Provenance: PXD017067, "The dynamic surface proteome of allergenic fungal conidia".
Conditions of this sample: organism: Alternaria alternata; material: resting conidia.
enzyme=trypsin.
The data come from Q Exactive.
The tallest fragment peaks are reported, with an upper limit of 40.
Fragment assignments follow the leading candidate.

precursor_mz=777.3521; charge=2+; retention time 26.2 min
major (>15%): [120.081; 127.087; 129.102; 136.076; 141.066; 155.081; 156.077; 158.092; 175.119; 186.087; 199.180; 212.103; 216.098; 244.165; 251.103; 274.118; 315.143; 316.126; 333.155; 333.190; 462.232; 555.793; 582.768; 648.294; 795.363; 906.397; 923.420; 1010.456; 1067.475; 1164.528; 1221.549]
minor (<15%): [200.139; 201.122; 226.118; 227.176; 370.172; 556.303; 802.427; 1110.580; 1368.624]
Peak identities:
175.119 → y1 +R
333.190 → y3 +SA
462.232 → y4 +E
648.294 → y6 +GE
795.363 → y7 +F
923.420 → y8 +Q
1010.456 → y9 +S
1067.475 → y10 +G
1164.528 → y11 +P
582.768 → y11^2
1221.549 → y12 +G
1368.624 → y13 +F
186.087 → b2 +NA
333.155 → b3 +F
315.143 → b3-18
316.126 → b3-17
158.092 → a2
127.087 → int GP-28
155.081 → int GP
212.103 → int GPG
216.098 → int SQ
370.172 → int PGSQ
120.081 → Imm-F
Suggested sequence: NAFGPGSQFGEESAR - 99%
Modified residues: none; Elemental formula: C66H96N20O24; Theoretical neutral mass: 1552.6906 Da; Mass error: -0.6 ppm; Bonds covered: 11 of 14; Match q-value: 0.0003; Residues the ladder does not order: N1-A2, G10-E11, S13-A14